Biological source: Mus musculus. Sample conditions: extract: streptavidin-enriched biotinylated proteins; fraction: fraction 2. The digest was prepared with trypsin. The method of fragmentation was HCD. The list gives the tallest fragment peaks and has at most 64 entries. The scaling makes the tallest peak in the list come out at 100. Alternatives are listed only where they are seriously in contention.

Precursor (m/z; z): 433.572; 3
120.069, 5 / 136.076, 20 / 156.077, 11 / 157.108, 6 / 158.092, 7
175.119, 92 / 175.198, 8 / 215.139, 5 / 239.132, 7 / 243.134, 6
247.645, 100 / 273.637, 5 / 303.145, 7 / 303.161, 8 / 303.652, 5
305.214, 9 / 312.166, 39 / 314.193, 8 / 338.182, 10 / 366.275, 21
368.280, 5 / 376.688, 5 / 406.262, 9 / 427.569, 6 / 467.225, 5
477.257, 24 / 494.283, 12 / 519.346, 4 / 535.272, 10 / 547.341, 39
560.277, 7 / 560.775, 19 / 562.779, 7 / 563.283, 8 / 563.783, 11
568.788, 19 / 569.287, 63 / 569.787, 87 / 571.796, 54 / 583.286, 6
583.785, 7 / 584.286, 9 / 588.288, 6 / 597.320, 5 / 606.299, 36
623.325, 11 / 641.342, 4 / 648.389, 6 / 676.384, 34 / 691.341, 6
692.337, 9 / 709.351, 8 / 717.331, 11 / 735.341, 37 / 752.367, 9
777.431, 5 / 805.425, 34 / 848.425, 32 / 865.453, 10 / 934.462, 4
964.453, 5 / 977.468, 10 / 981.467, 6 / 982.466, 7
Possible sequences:
1. (+304.21)-ELEEYRR [99%]
Modified residues: a TMTpro tag on the N-terminus
Theoretical neutral mass: 1297.6951 Da
Matched intensity: 57%
Bond coverage: 5 of 6
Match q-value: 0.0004
Protein: Alpha-adducin (Add1, Q9QYC0)
Location: 571-577
Protein's organism: Mus musculus
Neutral mass: 1297.694 Da
Assignments:
136.08 immonium Y
157.11 y1-H2O+
158.09 y1-NH3+
175.12 y1+
215.14 LE-CO internal
239.13 y3-NH3++
243.13 LE internal
247.65 y3++
303.16 y4-H2O++
303.65 y4-NH3++
305.21 cleaved tag
312.17 y4++
314.19 y2-NH3+
376.69 y5++
406.26 a1+
427.57 precursor-H2O+++
477.26 y3-NH3+
494.28 y3+
519.35 a2+
547.34 b2+
606.30 y4-NH3+
623.33 y4+
648.39 a3+
676.38 b3+
735.34 y5-NH3+
752.37 y5+
777.43 a4+
805.43 b4+
848.43 y6-NH3+
865.45 y6+